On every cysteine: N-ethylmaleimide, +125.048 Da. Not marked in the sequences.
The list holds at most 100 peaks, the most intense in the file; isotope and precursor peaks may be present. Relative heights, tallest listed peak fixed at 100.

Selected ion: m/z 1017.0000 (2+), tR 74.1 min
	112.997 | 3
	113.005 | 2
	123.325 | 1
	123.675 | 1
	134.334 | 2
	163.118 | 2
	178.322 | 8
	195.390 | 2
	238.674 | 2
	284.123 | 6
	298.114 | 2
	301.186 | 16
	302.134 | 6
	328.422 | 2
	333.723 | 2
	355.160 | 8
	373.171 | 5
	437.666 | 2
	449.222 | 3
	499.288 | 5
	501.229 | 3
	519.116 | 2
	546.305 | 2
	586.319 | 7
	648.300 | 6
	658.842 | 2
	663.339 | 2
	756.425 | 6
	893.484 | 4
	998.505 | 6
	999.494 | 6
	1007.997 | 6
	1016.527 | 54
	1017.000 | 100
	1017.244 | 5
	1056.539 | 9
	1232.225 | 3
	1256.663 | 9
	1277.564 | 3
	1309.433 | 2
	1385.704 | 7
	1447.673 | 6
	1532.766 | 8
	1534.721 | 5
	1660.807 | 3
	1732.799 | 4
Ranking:
- (ac)-SATAQFESIYHGLSPTPGK	near certain
Formula: C91H137N23O30 | Calculated monoisotopic mass: 2031.9902 Da
Peak assignments: 284.12 (b3-H2O) | 301.19 (y3) | 302.13 (b3) | 355.16 (b4-H2O) | 373.17 (b4) | 499.29 (y5) | 501.23 (b5) | 586.32 (y6) | 648.30 (b6) | 756.43 (y8) | 893.48 (y9) | 1008.00 (precursor-H2O 2+) | 1017.00 (precursor 2+) | 1056.54 (y10) | 1256.66 (y12) | 1277.56 (b11) | 1385.70 (y13) | 1447.67 (b13) | 1532.77 (y14) | 1534.72 (b14) | 1660.81 (y15) | 1732.80 (b16)

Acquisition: Species listed for the study: Yarrowia lipolytica and Rhodotorula toruloides. The digest was prepared with trypsin. Fragmentation used: HCD.